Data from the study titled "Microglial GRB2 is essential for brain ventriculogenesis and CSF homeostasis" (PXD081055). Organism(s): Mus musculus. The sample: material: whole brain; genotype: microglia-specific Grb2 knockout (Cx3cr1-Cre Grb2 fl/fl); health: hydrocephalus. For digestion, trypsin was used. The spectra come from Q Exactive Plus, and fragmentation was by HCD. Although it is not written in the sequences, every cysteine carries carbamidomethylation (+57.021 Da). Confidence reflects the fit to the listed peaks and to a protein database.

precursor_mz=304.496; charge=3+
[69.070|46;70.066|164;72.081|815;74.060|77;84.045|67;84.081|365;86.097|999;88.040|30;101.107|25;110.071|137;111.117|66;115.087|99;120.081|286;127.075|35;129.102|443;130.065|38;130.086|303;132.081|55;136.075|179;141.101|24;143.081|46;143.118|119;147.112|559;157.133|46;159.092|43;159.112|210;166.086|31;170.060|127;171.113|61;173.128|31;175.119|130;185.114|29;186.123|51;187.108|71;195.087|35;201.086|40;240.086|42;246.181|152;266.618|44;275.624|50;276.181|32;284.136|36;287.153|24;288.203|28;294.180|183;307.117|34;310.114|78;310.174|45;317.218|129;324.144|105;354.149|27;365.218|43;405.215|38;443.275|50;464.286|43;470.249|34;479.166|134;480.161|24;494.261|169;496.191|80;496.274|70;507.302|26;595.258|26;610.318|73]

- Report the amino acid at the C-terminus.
  Lysine (K).

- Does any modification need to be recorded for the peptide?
  No modifications to list.

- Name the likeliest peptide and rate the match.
  WHGDVAVK
Posterior probability: 0.99

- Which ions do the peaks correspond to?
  [(147.112, "y1"), (74.060, "y1++"), (246.181, "y2"), (317.218, "y3"), (159.112, "y3++"), (324.144, "b2"), (496.191, "b4"), (595.258, "b5"), (129.102, "y1-H2O"), (130.086, "y1-NH3"), (310.114, "internal HGD"), (72.081, "imm. V"), (84.081, "imm. K-NH3"), (88.040, "imm. D"), (101.107, "imm. K"), (110.071, "imm. H"), (159.092, "imm. W")]

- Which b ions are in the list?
  b2, b4 and b5.